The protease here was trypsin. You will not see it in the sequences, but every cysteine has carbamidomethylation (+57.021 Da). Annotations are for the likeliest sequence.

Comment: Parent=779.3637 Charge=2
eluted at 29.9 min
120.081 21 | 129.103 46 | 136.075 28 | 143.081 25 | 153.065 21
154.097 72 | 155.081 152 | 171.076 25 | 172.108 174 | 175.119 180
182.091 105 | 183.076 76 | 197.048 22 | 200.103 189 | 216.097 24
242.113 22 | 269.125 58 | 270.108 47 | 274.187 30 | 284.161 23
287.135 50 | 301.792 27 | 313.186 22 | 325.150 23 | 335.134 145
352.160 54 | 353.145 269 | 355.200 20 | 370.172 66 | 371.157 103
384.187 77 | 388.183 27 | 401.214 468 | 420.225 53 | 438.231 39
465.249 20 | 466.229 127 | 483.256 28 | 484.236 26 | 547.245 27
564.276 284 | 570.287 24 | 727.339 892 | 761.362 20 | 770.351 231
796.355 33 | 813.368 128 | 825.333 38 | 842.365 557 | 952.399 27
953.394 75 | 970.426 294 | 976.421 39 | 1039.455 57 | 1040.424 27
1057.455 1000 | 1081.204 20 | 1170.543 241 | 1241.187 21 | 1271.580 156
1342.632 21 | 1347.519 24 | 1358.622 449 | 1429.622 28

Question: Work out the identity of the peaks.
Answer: 175.12 (y1 +R) | 401.21 (y3 +PE) | 564.28 (y4 +Y) | 727.34 (y5 +Y) | 842.37 (y6 +N(deam)) | 970.43 (y7 +Q) | 1057.46 (y8 +S) | 1170.54 (y9 +L) | 1271.58 (y10 +T) | 1358.62 (y11 +S) | 200.10 (b2 +QA) | 287.14 (b3 +S) | 388.18 (b4 +T) | 384.19 (y3-NH3) | 547.25 (y4-NH3) | 825.33 (y6-NH3) | 953.39 (y7-NH3) | 1039.46 (y8-H2O) | 1040.42 (y8-NH3) | 182.09 (b2-H2O) | 183.08 (b2-NH3) | 269.13 (b3-H2O) | 270.11 (b3-NH3) | 370.17 (b4-H2O) | 371.16 (b4-NH3) | 483.26 (b5-H2O) | 484.24 (b5-NH3) | 570.29 (b6-H2O) | 813.37 (b8-H2O) | 172.11 (a2) | 770.35 (p-H2O^2) | 216.10 (internal-SQ) | 136.08 (Imm-Y)

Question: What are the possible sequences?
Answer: QASTLSQN(deam)YYPER
Conf.: very high, 99%
Competing matches: -

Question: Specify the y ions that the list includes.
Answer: y1, y3, y4, y5, y6, y7, y8, y9, y10 and y11.